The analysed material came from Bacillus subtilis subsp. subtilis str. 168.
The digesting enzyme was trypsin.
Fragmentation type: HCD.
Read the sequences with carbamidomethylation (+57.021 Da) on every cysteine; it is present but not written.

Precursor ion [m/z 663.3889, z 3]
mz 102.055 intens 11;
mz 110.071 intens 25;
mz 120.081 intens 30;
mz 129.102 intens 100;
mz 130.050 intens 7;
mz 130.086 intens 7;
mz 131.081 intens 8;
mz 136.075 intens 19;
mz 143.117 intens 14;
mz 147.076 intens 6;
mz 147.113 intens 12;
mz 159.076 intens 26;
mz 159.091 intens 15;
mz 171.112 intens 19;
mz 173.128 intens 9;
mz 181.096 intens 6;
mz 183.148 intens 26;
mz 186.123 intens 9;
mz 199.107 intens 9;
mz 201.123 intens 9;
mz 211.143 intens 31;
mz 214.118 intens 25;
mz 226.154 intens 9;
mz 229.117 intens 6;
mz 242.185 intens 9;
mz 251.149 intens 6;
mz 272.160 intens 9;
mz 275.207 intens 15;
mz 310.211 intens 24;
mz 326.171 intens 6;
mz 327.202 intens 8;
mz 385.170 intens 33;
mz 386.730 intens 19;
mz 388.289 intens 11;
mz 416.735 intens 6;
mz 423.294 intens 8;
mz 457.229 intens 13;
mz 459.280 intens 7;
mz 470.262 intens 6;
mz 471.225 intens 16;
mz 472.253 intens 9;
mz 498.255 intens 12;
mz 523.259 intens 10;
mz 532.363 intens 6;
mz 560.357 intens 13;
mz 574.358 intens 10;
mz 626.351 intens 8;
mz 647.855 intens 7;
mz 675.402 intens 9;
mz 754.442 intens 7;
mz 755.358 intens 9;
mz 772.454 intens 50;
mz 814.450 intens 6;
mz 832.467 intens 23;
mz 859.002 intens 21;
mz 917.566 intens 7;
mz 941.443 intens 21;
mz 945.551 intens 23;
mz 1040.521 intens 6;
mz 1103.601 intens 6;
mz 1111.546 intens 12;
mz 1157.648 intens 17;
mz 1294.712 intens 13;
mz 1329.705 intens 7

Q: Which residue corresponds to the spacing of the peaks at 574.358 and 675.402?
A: The gap comes to 101.044. The residue that fits is threonine (T), residue mass 101.048.

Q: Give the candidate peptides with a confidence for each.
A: TGLPLVLHGGTGIPTADIKK (0.99)

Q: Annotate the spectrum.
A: 110.07 -> H immonium; 129.10 -> y1-H2O; 130.09 -> y1-NH3; 131.08 -> a2; 147.11 -> y1; 159.08 -> b2; 272.16 -> b3; 275.21 -> y2; 310.21 -> PLV internal; 385.17 -> PTAD internal; 386.73 -> y7++; 388.29 -> y3; 423.29 -> LPLV internal; 498.26 -> PTADI internal; 560.36 -> PLVLH internal; 574.36 -> y5; 626.35 -> PTADIK internal; 647.86 -> y13++; 675.40 -> y6; 754.44 -> y7-H2O; 772.45 -> y7; 859.00 -> y17++; 945.55 -> b10; 1157.65 -> y12; 1294.71 -> y13

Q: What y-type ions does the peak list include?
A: y1, y2, y3, y5, y6, y7, y12, y13 and y17.

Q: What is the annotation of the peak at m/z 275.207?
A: The signal at m/z 275.207 corresponds to y2, namely the last 2 residues (KK), charge 1+.

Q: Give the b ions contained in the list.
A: b2, b3 and b10.